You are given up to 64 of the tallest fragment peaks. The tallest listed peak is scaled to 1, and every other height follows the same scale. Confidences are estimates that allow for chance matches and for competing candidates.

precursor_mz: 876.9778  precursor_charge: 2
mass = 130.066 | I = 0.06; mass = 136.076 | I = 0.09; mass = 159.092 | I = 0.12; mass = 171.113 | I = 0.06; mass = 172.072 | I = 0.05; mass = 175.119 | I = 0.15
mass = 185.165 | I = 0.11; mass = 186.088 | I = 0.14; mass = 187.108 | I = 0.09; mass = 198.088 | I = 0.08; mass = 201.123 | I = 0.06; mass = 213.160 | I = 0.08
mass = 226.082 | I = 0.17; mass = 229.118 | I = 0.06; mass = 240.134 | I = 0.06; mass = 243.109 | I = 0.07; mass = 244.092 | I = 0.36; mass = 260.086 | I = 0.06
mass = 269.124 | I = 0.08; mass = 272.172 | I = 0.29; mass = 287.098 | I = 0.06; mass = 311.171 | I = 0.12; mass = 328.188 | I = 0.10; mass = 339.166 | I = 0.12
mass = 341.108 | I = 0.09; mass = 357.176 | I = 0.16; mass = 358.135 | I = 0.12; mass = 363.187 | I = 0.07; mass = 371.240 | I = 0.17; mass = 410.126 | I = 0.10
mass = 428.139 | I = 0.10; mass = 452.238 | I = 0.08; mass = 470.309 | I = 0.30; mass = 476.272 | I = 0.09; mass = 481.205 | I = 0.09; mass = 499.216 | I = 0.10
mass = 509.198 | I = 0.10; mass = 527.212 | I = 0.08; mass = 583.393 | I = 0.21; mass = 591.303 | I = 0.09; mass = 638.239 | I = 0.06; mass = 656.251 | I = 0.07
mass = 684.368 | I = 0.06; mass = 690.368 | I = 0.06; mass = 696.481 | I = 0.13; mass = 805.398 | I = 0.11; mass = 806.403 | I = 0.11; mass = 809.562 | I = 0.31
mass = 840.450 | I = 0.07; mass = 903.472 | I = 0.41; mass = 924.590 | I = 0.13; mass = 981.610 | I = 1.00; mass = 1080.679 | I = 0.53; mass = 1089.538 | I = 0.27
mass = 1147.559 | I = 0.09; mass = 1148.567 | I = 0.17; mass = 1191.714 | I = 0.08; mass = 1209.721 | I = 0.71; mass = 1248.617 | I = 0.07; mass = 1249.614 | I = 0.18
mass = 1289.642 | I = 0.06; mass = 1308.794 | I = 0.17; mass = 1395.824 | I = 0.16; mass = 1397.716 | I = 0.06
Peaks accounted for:
y2: 272.172
y3: 371.240
y4: 470.309
y5: 583.393
y6: 696.481
y7: 809.562
y8: 924.590
y9: 981.610
y10: 1080.679
y11: 1209.721
y12: 1308.794
y13: 1395.824
b2: 186.088
b3: 243.109
b4: 358.135
y11-H2O: 1191.714
b3-NH3: 226.082
b4-NH3: 341.108
b5-NH3: 428.139
b6-NH3: 527.212
b7-NH3: 656.251
int(NG): 172.072
int(LV-CO): 185.165
int(SV): 187.108
int(VE-CO): 201.123
int(LV): 213.160
int(VE): 229.118
int(GDS): 260.086
int(NGD): 287.098
int(VEV): 328.188
Putative IDs:
- ANGDSVEVGDLLLVVRP (99%)
Mods: none; Formula: C76H129N21O26; Theoretical neutral mass: 1751.9418 Da; Share of listed intensity explained: 59%; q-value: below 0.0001; Species: Frankia alni; Neutral mass: 1751.941 Da
Probable second peptide in the scan: ENLFTGWVDVDLSEK [z=2] - b2 244.092, b3 357.176, y3 363.187, y4 476.272, y5 591.303, y6 690.368, y7 805.398, y10 1147.559, y11 1248.617

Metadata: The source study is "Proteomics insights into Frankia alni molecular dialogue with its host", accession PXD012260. Sample source (organism): Frankia alni ACN14a. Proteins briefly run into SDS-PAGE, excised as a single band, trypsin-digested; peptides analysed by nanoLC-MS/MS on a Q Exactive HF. Conditions of this sample: strain: ACN14a. enzyme=trypsin.